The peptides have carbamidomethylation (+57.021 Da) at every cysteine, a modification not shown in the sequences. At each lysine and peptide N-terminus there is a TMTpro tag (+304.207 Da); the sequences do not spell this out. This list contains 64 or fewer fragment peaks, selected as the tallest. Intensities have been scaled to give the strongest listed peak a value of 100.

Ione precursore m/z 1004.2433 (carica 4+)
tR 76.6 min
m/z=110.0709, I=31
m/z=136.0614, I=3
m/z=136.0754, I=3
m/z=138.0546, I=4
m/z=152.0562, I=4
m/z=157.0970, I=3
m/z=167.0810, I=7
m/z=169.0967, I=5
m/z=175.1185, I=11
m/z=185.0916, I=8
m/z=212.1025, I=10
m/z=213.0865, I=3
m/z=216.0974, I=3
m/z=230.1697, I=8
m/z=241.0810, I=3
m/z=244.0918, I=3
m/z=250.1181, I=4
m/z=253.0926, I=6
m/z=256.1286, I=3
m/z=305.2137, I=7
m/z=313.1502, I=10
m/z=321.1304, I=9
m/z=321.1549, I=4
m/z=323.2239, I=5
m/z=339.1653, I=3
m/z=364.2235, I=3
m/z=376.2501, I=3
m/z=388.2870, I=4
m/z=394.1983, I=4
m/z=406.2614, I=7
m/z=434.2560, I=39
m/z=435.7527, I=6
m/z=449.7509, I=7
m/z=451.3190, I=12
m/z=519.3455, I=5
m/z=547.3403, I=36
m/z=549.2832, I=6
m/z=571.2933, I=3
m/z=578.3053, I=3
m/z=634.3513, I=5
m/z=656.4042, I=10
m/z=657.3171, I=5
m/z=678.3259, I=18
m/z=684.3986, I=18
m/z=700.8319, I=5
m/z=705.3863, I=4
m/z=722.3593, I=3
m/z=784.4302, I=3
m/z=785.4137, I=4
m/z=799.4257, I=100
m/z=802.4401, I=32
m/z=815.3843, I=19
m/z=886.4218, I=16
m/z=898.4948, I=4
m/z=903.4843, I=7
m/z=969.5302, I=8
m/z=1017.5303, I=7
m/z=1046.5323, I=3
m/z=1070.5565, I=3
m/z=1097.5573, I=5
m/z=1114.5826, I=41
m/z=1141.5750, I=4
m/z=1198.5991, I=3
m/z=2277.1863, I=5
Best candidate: EIHDVAGDGDSLGS(ph)PGPTRSPSLGNVPNTPASTISAR (confidence 70%) / EIHDVAGDGDSLGSPGPTRS(ph)PSLGNVPNTPASTISAR (confidence 15%)
Localization is not certain.
Protein match: Centrosomal protein of 170 kDa protein B (Cep170b, Q80U49)
Taxon: Mus musculus
What each peak is under the best match: 799.4257 -> b4, 1114.5826 -> y11, 434.2560 -> b1, 547.3403 -> b2, 802.4401 -> y8, 110.0709 -> imm H, 684.3986 -> b3, 175.1185 -> y1, 212.1025 -> int. PN, 313.1502 -> int. PNT, 656.4042 -> a3, 969.5302 -> b6, 185.0916 -> int. SP, 903.4843 -> y9, 305.2137 -> tag ion, 406.2614 -> a1, 167.0810 -> int. SP-H2O, 1017.5303 -> y10, 449.7509 -> b5++, 253.0926 -> int. HD, 549.2832 -> y11-NH3++, 700.8319 -> b11++, 519.3455 -> a2, 169.0967 -> int. PA, 2277.1863 -> y23, 1097.5573 -> y11-NH3, 657.3171 -> b10++, 634.3513 -> y6, 705.3863 -> y7, 898.4948 -> b5, 785.4137 -> y8-NH3, 1141.5750 -> b8, 244.0918 -> int. AGD, 1198.5991 -> b9, 256.1286 -> int. GPT, 216.0974 -> int. NT, 784.4302 -> y8-H2O, 571.2933 -> b8++, 157.0970 -> int. SP-CO

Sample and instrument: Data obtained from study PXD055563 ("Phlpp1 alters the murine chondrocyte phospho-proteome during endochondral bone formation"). The sample is from Mus musculus. Sample conditions: material: chondrocytes; extract: phosphopeptide enriched (Fe-NTA); fraction: 12. Proteins were proteolysed with trypsin. Instrument | Orbitrap Fusion Lumos.